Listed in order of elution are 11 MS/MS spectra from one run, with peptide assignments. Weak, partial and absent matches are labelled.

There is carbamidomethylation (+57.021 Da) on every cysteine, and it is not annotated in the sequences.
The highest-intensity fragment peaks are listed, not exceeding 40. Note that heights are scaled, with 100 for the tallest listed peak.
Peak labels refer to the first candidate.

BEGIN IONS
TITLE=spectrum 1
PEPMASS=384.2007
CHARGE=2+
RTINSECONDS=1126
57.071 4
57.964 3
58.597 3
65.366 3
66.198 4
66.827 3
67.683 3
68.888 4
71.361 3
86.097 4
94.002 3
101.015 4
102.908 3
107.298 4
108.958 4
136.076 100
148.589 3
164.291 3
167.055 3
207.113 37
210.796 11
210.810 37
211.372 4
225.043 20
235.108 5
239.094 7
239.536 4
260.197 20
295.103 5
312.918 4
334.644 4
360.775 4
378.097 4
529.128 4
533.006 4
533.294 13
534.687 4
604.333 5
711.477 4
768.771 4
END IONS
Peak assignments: none
Best hit: no peptide assigned
Precursor neutral mass: 766.387 Da

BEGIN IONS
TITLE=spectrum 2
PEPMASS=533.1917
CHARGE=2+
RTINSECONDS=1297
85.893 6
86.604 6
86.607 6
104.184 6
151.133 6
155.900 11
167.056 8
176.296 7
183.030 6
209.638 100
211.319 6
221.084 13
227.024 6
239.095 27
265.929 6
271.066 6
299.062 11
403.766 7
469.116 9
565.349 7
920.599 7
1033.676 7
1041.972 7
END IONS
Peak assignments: none
Best hit: none found
Precursor neutral mass: 1064.369 Da

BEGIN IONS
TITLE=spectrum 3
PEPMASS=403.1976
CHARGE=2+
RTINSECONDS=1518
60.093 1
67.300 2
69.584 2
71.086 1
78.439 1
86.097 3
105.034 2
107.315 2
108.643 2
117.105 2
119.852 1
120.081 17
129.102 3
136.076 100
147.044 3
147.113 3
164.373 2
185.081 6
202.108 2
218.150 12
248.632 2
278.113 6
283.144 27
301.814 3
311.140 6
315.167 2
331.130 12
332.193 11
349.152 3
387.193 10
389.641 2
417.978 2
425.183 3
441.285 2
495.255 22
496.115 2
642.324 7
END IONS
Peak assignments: none
Best hit: no confident match
Precursor neutral mass: 804.381 Da

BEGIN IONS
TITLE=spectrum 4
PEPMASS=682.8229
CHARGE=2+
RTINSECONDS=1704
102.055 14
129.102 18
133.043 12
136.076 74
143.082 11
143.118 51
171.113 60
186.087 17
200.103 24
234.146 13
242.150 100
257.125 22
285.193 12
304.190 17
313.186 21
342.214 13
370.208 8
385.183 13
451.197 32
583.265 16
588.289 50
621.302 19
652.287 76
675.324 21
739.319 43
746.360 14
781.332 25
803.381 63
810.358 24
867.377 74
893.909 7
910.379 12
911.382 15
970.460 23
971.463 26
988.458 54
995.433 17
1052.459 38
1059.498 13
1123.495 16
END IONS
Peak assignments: none
Best hit: no reliable match
Precursor neutral mass: 1363.631 Da
Several fragments fit a peptide of similar m/z: EDVREVNAGYECGIGCSK, 3+, precursor 681.64. Ions: y2 234.15, y4 451.20, y6 621.30, y7 781.33, y8 910.38, b9 970.46

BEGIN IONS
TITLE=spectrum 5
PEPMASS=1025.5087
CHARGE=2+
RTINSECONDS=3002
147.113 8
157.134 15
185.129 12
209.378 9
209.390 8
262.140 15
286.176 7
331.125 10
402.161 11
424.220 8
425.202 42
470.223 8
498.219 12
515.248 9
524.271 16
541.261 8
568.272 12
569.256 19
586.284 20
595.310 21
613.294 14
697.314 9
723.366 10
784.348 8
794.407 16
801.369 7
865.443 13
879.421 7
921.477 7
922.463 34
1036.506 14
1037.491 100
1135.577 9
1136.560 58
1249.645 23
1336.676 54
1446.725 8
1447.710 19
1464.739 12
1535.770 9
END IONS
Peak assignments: none
Best hit: unknown
Precursor neutral mass: 2049.003 Da

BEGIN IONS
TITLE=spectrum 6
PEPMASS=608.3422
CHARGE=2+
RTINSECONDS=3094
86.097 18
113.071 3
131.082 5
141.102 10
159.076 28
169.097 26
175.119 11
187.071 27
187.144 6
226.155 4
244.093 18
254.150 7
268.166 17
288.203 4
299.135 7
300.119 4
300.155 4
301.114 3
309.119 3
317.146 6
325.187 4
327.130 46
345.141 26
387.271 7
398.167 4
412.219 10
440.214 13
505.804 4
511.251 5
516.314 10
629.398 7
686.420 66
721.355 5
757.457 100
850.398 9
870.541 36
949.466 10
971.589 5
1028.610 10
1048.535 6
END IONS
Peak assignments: none
Best hit: unidentified
Precursor neutral mass: 1214.670 Da

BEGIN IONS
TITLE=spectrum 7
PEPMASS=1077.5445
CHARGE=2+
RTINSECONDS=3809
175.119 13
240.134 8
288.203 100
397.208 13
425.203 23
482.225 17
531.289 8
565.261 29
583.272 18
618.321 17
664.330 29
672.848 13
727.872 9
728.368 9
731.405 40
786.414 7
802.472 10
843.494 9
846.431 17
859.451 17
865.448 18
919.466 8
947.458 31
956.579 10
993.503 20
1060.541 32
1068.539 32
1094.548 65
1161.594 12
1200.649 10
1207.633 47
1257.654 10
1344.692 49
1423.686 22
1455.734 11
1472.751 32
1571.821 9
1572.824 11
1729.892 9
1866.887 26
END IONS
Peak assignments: none
Best hit: unknown
Precursor neutral mass: 2153.074 Da

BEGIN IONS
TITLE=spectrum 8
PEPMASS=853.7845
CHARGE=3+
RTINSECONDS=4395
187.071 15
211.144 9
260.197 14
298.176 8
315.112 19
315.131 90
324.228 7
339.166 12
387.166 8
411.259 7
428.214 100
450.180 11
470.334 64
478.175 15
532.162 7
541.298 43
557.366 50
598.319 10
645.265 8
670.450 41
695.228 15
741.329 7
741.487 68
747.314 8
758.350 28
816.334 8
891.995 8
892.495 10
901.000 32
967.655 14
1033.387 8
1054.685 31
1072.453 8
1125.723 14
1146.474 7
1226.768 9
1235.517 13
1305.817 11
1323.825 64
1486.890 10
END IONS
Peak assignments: none
Best hit: unidentified
Precursor neutral mass: 2558.332 Da

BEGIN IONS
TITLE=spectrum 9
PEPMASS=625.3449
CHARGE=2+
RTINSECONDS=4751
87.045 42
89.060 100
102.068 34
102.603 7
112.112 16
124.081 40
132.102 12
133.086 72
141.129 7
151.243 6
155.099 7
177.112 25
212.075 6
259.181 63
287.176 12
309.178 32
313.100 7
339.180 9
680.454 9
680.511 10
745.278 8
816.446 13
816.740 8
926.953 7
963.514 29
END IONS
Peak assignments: none
Best hit: not identified
Precursor neutral mass: 1248.675 Da

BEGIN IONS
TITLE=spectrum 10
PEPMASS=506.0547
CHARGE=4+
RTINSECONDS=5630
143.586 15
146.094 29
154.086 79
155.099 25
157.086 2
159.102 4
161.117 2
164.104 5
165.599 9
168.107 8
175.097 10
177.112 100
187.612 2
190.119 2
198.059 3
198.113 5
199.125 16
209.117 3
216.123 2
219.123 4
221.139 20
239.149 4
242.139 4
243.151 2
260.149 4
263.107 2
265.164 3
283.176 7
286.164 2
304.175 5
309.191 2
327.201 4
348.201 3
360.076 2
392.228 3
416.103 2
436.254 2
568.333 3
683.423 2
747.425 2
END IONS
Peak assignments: none
Best hit: none found
Precursor neutral mass: 2020.190 Da

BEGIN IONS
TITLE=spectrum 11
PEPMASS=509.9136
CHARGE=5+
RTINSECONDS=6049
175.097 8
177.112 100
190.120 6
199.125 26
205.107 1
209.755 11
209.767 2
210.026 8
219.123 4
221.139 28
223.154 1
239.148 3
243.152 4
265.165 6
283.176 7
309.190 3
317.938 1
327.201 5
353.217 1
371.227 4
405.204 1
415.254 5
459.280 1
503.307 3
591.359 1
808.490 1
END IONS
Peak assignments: none
Best hit: no confident match
Precursor neutral mass: 2544.532 Da

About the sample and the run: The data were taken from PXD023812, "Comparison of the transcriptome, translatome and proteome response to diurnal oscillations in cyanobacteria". organism=Synechocystis sp. PCC 6803 substr. GT-I. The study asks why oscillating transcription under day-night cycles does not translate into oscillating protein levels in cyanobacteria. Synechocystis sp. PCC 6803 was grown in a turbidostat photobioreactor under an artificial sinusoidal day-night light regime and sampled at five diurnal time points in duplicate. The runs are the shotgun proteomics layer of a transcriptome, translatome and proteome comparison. Sample conditions: strain: PCC 6803 substrain GT-I; material: cells; medium: BG-11; setting: turbidostat photobioreactor, artificial day-night light regime, 7% CO2. The enzyme used for digestion was trypsin. Instrument = Q Exactive HF; fragmentation = HCD.